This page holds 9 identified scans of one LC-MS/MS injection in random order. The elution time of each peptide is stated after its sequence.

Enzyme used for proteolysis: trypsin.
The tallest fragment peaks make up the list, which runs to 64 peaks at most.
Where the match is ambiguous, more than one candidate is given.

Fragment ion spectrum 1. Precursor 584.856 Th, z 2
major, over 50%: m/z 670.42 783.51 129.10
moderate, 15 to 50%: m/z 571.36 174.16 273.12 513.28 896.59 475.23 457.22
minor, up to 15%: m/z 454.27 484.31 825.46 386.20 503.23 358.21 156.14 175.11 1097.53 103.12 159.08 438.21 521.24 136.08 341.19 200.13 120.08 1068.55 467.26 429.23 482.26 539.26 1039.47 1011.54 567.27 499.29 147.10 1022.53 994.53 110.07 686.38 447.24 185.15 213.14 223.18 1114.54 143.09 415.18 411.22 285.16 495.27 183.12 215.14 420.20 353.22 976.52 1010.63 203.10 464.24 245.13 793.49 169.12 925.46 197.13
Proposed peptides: {"TGNLLVSPVLR": "near certain"}
Fragment ions:
mz,ion
571.36,y5
670.42,y6
783.51,y7
896.59,y8
1010.63,y9
159.08,b2
273.12,b3
386.20,b4
499.29,b5
482.26,b5-NH3
245.13,a3
358.21,a4
197.13,internal-PV
285.16,internal-GNL
Eluted at 41.7 min

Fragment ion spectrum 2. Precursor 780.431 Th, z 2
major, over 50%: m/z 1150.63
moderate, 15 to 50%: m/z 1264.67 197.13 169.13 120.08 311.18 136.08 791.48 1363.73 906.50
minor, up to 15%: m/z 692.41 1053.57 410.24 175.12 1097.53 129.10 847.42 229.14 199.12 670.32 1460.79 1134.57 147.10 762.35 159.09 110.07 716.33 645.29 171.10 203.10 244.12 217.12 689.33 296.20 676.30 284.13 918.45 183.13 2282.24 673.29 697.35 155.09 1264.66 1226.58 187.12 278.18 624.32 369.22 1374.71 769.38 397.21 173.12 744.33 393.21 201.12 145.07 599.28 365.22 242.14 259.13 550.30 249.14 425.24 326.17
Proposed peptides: {"VPVNPFDVSAIVFR": "near certain"}
Fragment ions:
mz,ion
175.12,y1
692.41,y6
791.48,y7
906.50,y8
1053.57,y9
1150.63,y10
1264.67,y11
1363.73,y12
1460.79,y13
197.13,b2
296.20,b3
410.24,b4
769.38,b7
278.18,b3-H2O
393.21,b4-NH3
670.32,internal-PVNPFD
120.08,imm. F
Eluted at 75.5 min

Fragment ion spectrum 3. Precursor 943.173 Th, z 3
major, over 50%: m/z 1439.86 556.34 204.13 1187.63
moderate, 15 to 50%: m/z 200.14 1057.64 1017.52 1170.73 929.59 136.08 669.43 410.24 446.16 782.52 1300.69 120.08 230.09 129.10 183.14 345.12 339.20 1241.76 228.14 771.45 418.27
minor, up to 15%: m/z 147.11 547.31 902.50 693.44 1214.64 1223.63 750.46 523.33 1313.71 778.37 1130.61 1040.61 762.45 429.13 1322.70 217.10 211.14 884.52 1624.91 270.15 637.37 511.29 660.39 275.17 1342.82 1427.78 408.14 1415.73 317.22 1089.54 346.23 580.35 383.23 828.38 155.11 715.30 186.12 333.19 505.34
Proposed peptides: {"NIPIQAIGLSLYEDLGLDNQIETIGK": "near certain"}
Fragment ions:
mz,ion
147.11,y1
204.13,y2
317.22,y3
418.27,y4
547.31,y5
660.39,y6
902.50,y8
1017.52,y9
1130.61,y10
1187.63,y11
1300.69,y12
1415.73,y13
228.14,b2
637.37,b6
750.46,b7
129.10,y1-H2O
186.12,y2-H2O
200.14,a2
339.20,internal-PIQ
408.14,internal-YED
523.33,internal-PIQAI
580.35,internal-PIQAIG
136.08,imm. Y
Eluted at 85.4 min

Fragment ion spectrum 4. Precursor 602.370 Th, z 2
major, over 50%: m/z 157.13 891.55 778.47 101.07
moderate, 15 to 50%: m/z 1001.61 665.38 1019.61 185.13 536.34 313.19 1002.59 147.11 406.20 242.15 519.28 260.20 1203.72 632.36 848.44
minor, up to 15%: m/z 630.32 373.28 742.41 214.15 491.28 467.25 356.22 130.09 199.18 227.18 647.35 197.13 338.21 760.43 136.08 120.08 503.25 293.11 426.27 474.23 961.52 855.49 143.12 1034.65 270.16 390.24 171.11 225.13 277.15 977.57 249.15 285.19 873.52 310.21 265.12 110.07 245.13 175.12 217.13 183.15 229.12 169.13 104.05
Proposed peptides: {"ALQLLEYLIK": "near certain"}
Fragment ions:
mz,ion
147.11,y1
260.20,y2
373.28,y3
536.34,y4
665.38,y5
778.47,y6
891.55,y7
1019.61,y8
185.13,b2
313.19,b3
426.27,b4
130.09,y1-NH3
1001.61,y8-H2O
1002.59,y8-NH3
157.13,a2
285.19,a3
199.18,internal-LL-CO
214.15,internal-LQ-CO
227.18,internal-LL
242.15,internal-LQ
265.12,internal-EY-CO
277.15,internal-YL
293.11,internal-EY
338.21,internal-LLE-H2O
356.22,internal-LLE
390.24,internal-YLI
406.20,internal-LEY
519.28,internal-LLEY
101.07,imm. Q
136.08,imm. Y
Eluted at 73.9 min

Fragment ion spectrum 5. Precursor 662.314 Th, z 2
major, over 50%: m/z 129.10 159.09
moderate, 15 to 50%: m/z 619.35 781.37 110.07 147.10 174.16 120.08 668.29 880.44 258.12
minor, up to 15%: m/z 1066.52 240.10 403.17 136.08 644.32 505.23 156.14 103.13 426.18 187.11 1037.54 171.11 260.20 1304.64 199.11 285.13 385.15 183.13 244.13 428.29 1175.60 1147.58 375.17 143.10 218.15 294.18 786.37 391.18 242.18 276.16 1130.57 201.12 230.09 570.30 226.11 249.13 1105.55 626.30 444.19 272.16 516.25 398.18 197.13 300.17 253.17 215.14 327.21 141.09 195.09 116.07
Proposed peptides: {"EQWVLYNDEK": "near certain"}
Fragment ions:
mz,ion
276.16,y2
391.18,y3
505.23,y4
668.29,y5
781.37,y6
880.44,y7
1066.52,y8
444.19,b3
240.10,b2-H2O
426.18,b3-H2O
136.08,imm. Y
159.09,imm. W
Eluted at 29.7 min

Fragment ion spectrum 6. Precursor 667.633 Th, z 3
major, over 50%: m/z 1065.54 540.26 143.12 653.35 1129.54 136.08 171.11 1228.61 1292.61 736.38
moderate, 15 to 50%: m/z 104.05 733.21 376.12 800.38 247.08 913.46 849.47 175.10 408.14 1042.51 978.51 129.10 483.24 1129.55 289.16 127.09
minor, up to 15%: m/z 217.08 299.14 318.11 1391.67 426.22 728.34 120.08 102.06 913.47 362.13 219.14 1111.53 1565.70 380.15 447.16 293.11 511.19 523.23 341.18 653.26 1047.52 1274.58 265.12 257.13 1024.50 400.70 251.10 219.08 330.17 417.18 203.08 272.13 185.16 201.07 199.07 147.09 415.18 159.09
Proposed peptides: {"VAMDEYYSELM[+15.9949]LGGHNR": "near certain"}
Fragment ions:
mz,ion
289.16,y2
426.22,y3
483.24,y4
540.26,y5
653.35,y6
800.38,y7
400.70,y7++
913.47,y8
1042.51,y9
1129.54,y10
1292.61,y11
728.34,y12++
171.11,b2
417.18,b4
272.13,y2-NH3
523.23,y5-NH3
736.38,y7-CH4SO
849.47,y8-CH4SO
978.51,y9-CH4SO
1024.50,y9-H2O
1065.54,y10-CH4SO
1111.53,y10-H2O
1228.61,y11-CH4SO
1274.58,y11-H2O
1391.67,y12-CH4SO
143.12,a2
199.07,internal-SE-H2O
203.08,internal-AM
217.08,internal-SE
251.10,internal-YS
265.12,internal-EY-CO
293.11,internal-EY
318.11,internal-AMD
330.17,internal-SEL
362.13,internal-YSE-H2O
380.15,internal-YSE
408.14,internal-DEY
447.16,internal-AMDE
102.06,imm. E
104.05,imm. M
136.08,imm. Y
Eluted at 37.6 min

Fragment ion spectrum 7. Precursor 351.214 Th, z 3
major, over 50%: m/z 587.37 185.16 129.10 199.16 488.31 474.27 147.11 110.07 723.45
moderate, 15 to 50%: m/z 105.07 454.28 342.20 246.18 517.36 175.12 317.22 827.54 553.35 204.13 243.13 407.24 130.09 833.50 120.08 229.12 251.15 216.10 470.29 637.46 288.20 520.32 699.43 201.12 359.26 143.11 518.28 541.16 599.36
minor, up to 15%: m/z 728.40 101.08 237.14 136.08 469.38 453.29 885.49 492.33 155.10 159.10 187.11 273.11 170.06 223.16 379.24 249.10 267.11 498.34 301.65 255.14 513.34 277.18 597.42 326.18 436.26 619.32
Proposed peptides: {"LSQGLVHLGK": "near certain"}
Fragment ions:
mz,ion
147.11,y1
204.13,y2
317.22,y3
454.28,y4
553.35,y5
277.18,y5++
723.45,y7
201.12,b2
130.09,y1-NH3
436.26,y4-H2O
407.24,internal-GLVH
110.07,imm. H
Eluted at 13.7 min

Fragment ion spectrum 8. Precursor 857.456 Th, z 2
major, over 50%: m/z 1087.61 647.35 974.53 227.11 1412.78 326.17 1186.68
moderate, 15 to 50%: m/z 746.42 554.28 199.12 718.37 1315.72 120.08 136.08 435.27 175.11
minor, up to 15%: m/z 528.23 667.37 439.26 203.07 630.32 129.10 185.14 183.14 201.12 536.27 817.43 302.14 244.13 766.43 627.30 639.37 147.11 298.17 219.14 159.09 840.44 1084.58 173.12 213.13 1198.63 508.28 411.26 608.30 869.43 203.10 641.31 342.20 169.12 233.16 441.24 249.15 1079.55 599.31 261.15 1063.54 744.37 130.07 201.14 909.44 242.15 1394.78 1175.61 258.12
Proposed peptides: {"SDVPEVLDLVPDFIR": "near certain"}
Fragment ions:
mz,ion
435.27,y3
647.35,y5
746.42,y6
974.53,y8
1087.61,y9
1186.68,y10
1315.72,y11
1412.78,y12
203.07,b2
302.14,b3
528.23,b5
627.30,b6
630.32,y5-NH3
1394.78,y12-H2O
326.17,internal-VPE
342.20,internal-EVL
439.26,internal-PEVL
554.28,internal-PEVLD
667.37,internal-PEVLDL
120.08,imm. F
Eluted at 85.2 min

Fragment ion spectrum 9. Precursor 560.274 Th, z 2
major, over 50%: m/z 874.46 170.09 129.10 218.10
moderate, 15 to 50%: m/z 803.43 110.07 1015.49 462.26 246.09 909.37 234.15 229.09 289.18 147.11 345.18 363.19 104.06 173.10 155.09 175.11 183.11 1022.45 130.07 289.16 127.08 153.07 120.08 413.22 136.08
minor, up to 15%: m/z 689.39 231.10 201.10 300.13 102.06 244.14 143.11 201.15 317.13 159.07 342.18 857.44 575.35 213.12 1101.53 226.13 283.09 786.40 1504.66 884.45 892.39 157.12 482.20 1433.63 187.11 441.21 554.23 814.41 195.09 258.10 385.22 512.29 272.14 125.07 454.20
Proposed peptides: {"NMANNIVESK": "very likely"}
Fragment ions:
mz,ion
234.15,y2
363.19,y3
462.26,y4
575.35,y5
689.39,y6
803.43,y7
874.46,y8
246.09,b2
317.13,b3
345.18,y3-H2O
786.40,y7-NH3
857.44,y8-NH3
218.10,a2
342.18,internal-NNI
413.22,internal-ANNI
102.06,imm. E
104.06,imm. M
Eluted at 8.5 min